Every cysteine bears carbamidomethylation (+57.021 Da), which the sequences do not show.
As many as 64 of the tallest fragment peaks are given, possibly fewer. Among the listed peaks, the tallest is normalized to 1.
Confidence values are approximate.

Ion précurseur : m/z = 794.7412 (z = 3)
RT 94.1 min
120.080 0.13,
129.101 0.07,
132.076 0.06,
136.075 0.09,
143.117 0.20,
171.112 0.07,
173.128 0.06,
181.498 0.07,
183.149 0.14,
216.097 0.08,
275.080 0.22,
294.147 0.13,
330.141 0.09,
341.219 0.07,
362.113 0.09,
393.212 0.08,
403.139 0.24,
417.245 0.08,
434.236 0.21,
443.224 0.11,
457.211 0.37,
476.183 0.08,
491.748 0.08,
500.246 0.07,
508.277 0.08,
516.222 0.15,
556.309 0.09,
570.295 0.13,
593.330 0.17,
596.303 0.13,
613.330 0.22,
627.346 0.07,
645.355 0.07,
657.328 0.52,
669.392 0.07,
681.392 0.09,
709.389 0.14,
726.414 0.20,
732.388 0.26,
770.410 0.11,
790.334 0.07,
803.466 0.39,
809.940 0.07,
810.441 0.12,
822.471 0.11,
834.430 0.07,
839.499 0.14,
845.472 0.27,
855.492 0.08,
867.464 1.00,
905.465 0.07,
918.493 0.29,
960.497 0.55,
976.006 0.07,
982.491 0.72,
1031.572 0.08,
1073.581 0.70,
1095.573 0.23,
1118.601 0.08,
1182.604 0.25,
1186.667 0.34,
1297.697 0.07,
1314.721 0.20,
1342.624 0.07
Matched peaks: [(294.147, "y2"), (457.211, "y3"), (570.295, "y4"), (657.328, "y5"), (770.410, "y6"), (867.464, "y7"), (434.236, "y7^2"), (982.491, "y8"), (491.748, "y8^2"), (1095.573, "y9"), (1182.604, "y10"), (171.112, "b2"), (500.246, "b5"), (613.330, "b6"), (726.414, "b7"), (839.499, "b8"), (129.101, "y1-H2O"), (393.212, "y3-CH4SO"), (593.330, "y5-CH4SO"), (803.466, "y7-CH4SO"), (918.493, "y8-CH4SO"), (1031.572, "y9-CH4SO"), (1118.601, "y10-CH4SO"), (596.303, "b6-NH3"), (709.389, "b7-NH3"), (822.471, "b8-NH3"), (143.117, "a2"), (216.097, "int SQ"), (275.080, "int NC"), (330.141, "int SQN"), (341.219, "int NLL"), (362.113, "int SNC"), (443.224, "int SQNL"), (476.183, "int CSID"), (136.075, "imm. Y")]
Interpretation: AVSQNLLLSNCSIDPISIYM[+15.9949]K
Confidence: 99%
Runners-up: none
Elemental formula: C103H172N26O34S2 | Monoisotopic mass: 2381.1971 Da | Backbone bonds with an ion: 14 of 20 | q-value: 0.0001 | Stretches of unproven order: A1-V2, S3-N5, S9-C11, M20-K21

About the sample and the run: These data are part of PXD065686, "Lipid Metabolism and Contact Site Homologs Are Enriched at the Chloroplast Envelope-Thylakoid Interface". Sample species: Lathyrus oleraceus. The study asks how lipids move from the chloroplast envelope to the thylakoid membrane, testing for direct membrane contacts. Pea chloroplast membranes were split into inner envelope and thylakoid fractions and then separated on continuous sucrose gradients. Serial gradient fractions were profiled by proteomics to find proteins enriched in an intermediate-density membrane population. The sample: material: chloroplast membrane fraction; extract: sucrose gradient membrane fraction, in-gel tryptic digest. Digested with trypsin. The instrument in this experiment was Orbitrap Eclipse.